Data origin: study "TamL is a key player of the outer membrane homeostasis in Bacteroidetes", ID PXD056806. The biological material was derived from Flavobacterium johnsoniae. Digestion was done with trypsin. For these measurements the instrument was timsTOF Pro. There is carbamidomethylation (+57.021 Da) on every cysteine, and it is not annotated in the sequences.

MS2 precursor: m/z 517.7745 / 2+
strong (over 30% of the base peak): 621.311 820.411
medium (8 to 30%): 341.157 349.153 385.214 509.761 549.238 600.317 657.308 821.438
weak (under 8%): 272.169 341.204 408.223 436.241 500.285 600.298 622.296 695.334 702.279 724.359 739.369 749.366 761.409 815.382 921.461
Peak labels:
272.169,y2
600.317,b5
621.311,y4
749.366,y5
820.411,y6
Interpretation: TIAQWYPR (99%)
Chemical formula: C49H71N13O12
Calculated mass: 1033.5345 Da
Precursor mass error: -0.1 ppm
Intensity explained: 58%
Bond coverage: 5 of 7
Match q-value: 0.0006
Neutral mass: 1033.534 Da
Peptide ends: one end was not made by the enzyme
Order not fixed by the main ion series: T1-I2, P7-R8